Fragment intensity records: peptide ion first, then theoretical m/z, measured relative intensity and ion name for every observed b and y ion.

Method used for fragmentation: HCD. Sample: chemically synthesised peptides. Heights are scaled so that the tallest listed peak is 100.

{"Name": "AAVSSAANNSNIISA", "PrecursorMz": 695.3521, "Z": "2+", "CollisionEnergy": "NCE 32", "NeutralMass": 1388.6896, "data": [[143.08, 17, "b2"], [177.09, 100, "y2"], [242.15, 24, "b3"], [290.17, 7, "y3"], [329.18, 16, "b4"], [416.21, 9, "b5"], [487.25, 13, "b6"], [558.29, 14, "b7"], [672.33, 10, "b8"], [786.37, 6, "b9"], [873.41, 11, "b10"], [987.45, 27, "b11"], [1100.53, 94, "b12"]]}

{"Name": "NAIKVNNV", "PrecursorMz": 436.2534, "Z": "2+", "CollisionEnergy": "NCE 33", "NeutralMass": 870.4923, "data": [[118.09, 46, "y1"], [186.09, 100, "b2"], [232.13, 22, "y2"], [299.17, 62, "b3"], [346.17, 22, "y3"], [427.27, 8, "b4"], [445.24, 14, "y4"], [526.33, 36, "b5"], [573.34, 62, "y5"], [640.38, 23, "b6"], [686.42, 64, "y6"], [754.42, 21, "b7"], [757.46, 18, "y7"]]}

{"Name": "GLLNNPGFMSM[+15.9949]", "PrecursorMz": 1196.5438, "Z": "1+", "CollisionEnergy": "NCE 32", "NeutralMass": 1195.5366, "data": [[166.05, 8, "y1"], [253.09, 19, "y2"], [284.20, 6, "b3"], [531.19, 9, "y4"], [685.27, 100, "y6"], [799.31, 9, "y7"], [813.43, 10, "b8"]]}

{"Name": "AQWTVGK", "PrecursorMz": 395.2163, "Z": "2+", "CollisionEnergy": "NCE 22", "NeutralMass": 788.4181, "data": [[147.11, 1, "y1"], [200.10, 42, "b2"], [204.13, 9, "y2"], [295.67, 1, "y5^2"], [303.20, 7, "y3"], [359.70, 8, "y6^2"], [386.18, 1, "b3"], [404.25, 11, "y4"], [487.23, 1, "b4"], [586.30, 1, "b5"], [590.33, 100, "y5"], [643.32, 1, "b6"], [718.39, 3, "y6"]]}

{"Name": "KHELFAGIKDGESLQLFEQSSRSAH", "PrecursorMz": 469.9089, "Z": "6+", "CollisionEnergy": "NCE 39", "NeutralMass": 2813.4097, "data": [[156.08, 100, "y1"], [227.11, 7, "y2"], [266.16, 8, "b2"], [314.15, 5, "y3"], [322.66, 3, "y6^2"], [328.18, 2, "b5^2"], [363.70, 2, "b6^2"], [386.69, 6, "y7^2"], [395.20, 5, "b3"], [451.21, 8, "y8^2"], [470.25, 18, "y4"], [497.25, 2, "y13^3"], [508.29, 5, "b4"], [524.74, 10, "y9^2"], [557.28, 5, "y5"], [570.31, 2, "b10^2"], [581.29, 5, "y10^2"], [644.31, 22, "y6"], [645.32, 5, "y11^2"], [655.36, 5, "b5"], [663.35, 4, "b12^2"], [706.86, 7, "b13^2"], [726.39, 4, "b6"], [772.37, 11, "y7"], [783.41, 7, "b7"], [896.50, 11, "b8"], [901.41, 9, "y8"], [1048.48, 2, "y9"]]}

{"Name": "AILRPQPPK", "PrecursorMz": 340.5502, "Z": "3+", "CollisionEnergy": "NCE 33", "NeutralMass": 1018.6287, "data": [[147.11, 18, "y1"], [171.11, 2, "y3^2"], [185.13, 11, "b2"], [244.17, 68, "y2"], [341.22, 100, "y3"], [361.72, 6, "y6^2"], [418.26, 55, "y7^2"], [454.31, 1, "b4"], [474.80, 6, "y8^2"], [566.33, 8, "y5"], [722.43, 4, "y6"], [835.51, 2, "y7"]]}

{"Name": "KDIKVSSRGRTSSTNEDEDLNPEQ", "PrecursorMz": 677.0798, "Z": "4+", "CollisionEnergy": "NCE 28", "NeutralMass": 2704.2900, "data": [[147.08, 87, "y1"], [244.13, 25, "b2"], [357.21, 5, "b3"], [373.17, 60, "y3"], [621.32, 12, "b17^3"], [664.33, 8, "b18^3"], [702.67, 64, "b19^3"], [740.37, 37, "b20^3"], [778.38, 100, "b21^3"], [853.75, 13, "b23^3"], [931.47, 8, "b17^2"], [1053.51, 22, "b19^2"], [1110.05, 17, "b20^2"], [1167.07, 19, "b21^2"]]}